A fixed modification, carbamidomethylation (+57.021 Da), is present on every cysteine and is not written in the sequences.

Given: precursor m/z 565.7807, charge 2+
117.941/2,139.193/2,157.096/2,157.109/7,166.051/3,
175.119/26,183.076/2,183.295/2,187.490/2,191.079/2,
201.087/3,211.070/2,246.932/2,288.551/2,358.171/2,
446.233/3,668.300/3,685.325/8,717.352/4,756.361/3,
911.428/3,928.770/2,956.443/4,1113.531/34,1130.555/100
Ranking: {"RQEAAEAAER": "90%"}
PTMs: none | Theoretical neutral mass: 1129.5476 Da | Error: -0.7 ppm | Bonds covered: 4 of 9 | Measured neutral mass: 1129.547 Da | Order not shown by the fragments: R1-E3, A4-E6, A8-E9
Peak identities: 157.109 y1-H2O; 175.119 y1; 358.171 y3-NH3; 446.233 y4; 668.300 b6-NH3; 685.325 b6; 717.352 y7; 756.361 b7; 956.443 b9; 1130.555 precursor

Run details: The study's record names Spodoptera frugiperda and Trichoplusia ni. Conditions of this sample: strain: Sf21; material: cells; extract: tryptic peptides, high pH reversed-phase prefractionated; method: MaxQuant Andromeda peak list, HCD FTMS. For digestion, trypsin was used. Peaks come from MaxQuant's processed lists, in which most multiply charged fragments are given as 1+.